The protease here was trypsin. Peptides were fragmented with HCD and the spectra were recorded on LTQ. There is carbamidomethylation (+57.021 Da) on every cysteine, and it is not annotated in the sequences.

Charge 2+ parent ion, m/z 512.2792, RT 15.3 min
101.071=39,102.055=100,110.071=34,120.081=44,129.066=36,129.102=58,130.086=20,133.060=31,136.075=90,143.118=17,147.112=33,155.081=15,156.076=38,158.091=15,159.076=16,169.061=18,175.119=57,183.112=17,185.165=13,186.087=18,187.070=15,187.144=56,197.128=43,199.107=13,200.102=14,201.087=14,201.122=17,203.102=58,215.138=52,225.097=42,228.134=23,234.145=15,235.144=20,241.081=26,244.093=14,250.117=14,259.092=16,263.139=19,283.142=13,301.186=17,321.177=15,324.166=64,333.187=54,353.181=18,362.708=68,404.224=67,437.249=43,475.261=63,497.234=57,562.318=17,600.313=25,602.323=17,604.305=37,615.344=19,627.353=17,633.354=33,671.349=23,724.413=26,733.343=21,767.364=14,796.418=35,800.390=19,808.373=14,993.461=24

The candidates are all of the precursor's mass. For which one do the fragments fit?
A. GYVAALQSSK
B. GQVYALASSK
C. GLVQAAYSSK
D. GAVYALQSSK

D, sequence GAVYALQSSK. How many b and y ions match? 5 for A, 4 for B, 3 for C and 8 for D.

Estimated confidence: very strong, 99%
Ions assigned:
* 101.071 = a2
* 129.066 = b2
* 129.102 = y1-18
* 130.086 = y1-17
* 136.075 = immonium Y
* 147.112 = y1
* 228.134 = b3
* 234.145 = y2
* 321.177 = y3
* 562.318 = y5
* 615.344 = y6-18
* 633.354 = y6
* 796.418 = y7
Likely interfering peptide: SHVIYAEEEAAGTR (3+), giving y1 175.119, b2 225.097, b3 324.166, y3 333.187, y4 404.224, b4 437.249, y5 475.261, b5 600.313, y6 604.305, b6 671.349, y7 733.343, b7 800.390